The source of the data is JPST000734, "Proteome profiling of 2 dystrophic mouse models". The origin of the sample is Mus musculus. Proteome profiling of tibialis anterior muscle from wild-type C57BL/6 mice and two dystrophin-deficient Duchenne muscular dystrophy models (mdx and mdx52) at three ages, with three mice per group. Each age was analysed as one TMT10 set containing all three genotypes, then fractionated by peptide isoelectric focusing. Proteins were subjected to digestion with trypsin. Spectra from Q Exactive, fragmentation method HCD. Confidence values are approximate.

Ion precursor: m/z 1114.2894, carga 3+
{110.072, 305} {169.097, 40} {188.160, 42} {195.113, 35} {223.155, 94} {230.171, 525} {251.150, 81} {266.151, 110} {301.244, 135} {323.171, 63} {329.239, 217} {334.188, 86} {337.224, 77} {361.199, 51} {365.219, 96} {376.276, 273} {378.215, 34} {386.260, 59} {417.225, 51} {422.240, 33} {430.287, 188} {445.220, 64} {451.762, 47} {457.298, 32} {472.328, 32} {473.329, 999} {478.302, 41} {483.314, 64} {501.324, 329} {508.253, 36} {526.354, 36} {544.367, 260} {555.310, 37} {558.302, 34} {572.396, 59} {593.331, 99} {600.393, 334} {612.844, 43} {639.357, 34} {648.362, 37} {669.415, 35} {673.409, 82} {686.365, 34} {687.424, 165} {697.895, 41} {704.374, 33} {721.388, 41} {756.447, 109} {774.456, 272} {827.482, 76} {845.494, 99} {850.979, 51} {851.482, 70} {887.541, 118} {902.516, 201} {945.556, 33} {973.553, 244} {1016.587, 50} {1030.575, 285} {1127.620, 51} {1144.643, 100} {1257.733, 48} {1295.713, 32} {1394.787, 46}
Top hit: [TMT6plex]-VTAVSSAGAGPPAVLDQPVHIQEITEAPK[TMT6plex] (0.99)
Modifications: a TMT 6/10/11-plex tag on the N-terminus and a TMT 6/10/11-plex tag on K29
Formula: C143[13C]8H248N36[15N]2O46
Monoisotopic mass: 3339.8444 Da
Precursor error: +0.6 ppm
Organism: Mus musculus
Neutral mass: 3339.846 Da
Order not fixed by the main ion series: P12-A13, L15-V19, I24-T25
Matched peaks: 110.072 = immonium H, 169.097 = internal PA, 195.113 = internal PP, 223.155 = internal HI-CO, 230.171 = whole tag, 251.150 = internal HI, 266.151 = internal PPA, 301.244 = a1, 323.171 = internal AGPP, 329.239 = b1, 334.188 = internal PVH, 365.219 = internal PPAV, 376.276 = y1, 430.287 = b2, 473.329 = y2, 478.302 = internal PPAVL, 483.314 = b3-H2O, 501.324 = b3, 508.253 = internal HIQE, 526.354 = y3-H2O, 544.367 = y3, 572.396 = a4, 593.331 = internal PPAVLD, 600.393 = b4, 669.415 = b5-H2O, 673.409 = y4, 687.424 = b5, 697.895 = y10²⁺, 704.374 = internal PVHIQE, 756.447 = b6-H2O, 774.456 = b6, 827.482 = b7-H2O, 845.494 = b7, 850.979 = y13-H2O²⁺, 851.482 = y13-NH3²⁺, 887.541 = y6, 902.516 = b8, 945.556 = a9, 973.553 = b9, 1016.587 = y7, 1030.575 = b10, 1127.620 = b11, 1144.643 = y8, 1257.733 = y9, 1295.713 = b13, 1394.787 = b14